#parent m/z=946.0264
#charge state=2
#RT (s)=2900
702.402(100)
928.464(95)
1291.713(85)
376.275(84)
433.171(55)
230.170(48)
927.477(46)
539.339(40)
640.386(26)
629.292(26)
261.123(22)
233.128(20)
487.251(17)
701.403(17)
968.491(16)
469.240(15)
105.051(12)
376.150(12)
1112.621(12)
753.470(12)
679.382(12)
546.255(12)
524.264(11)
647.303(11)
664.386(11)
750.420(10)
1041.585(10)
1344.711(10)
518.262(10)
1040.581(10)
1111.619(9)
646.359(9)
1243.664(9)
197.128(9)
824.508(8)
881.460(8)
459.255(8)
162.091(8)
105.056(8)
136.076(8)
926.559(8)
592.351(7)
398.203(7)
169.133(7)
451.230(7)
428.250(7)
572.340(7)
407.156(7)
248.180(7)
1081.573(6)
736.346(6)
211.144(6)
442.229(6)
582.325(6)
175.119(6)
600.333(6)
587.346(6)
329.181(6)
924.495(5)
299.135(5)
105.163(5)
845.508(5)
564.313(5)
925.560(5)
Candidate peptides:
- IASSAGIPLLSMASSEK[+229.1629], 0.98
Elemental formula: C79[13C]4H144N19[15N]O27S | Theoretical neutral mass: 1890.0335 Da | Error: +2.5 ppm | Matched intensity: 32% | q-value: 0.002 | Precursor neutral mass: 1890.038 Da | Order not fixed by the main ion series: I1-G6, P8-L9, S15-E16
Peak annotations: 376.275 -> y1, 592.351 -> y3, 679.382 -> y4, 750.420 -> y5, 881.460 -> y6, 968.491 -> y7, 1081.573 -> y8, 1291.713 -> y10, 646.359 -> y10++, 487.251 -> b6, 600.333 -> b7, 469.240 -> b6-H2O, 582.325 -> b7-H2O, 459.255 -> a6, 572.340 -> a7, 329.181 -> internal SAGI, 230.170 -> tag ion

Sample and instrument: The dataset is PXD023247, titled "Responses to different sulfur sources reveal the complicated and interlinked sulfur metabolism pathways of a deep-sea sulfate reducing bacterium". Species: Oceanidesulfovibrio marinus. The sample: run type: fraction series; strain: CS1; material: cells. Proteolysis was carried out with trypsin. Instrument: Q Exactive Plus, HCD.